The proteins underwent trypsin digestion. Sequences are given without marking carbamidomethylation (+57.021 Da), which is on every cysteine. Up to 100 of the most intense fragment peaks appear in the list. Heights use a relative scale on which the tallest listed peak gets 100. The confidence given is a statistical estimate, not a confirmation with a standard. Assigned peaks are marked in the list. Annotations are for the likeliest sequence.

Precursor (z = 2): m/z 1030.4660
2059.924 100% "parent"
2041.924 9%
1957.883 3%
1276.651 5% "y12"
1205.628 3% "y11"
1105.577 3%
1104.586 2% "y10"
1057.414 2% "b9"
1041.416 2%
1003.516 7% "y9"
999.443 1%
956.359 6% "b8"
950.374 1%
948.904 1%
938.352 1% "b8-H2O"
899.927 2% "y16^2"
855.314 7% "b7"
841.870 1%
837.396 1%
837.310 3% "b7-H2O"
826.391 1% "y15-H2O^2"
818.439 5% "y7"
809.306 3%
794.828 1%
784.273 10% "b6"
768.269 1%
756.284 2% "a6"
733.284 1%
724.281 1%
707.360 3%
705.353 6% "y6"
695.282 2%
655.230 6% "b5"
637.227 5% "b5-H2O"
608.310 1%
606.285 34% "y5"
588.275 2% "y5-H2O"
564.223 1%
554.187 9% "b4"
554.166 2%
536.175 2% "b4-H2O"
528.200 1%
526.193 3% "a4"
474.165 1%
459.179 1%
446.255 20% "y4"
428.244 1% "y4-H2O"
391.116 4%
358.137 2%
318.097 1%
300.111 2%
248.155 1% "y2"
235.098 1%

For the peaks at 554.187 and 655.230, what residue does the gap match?
A gap of 101.043 fits threonine (T), residue mass 101.048.

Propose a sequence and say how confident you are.
TCEYTEATTGQLVCPTTK [almost certain]

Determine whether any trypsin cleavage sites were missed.
It has none.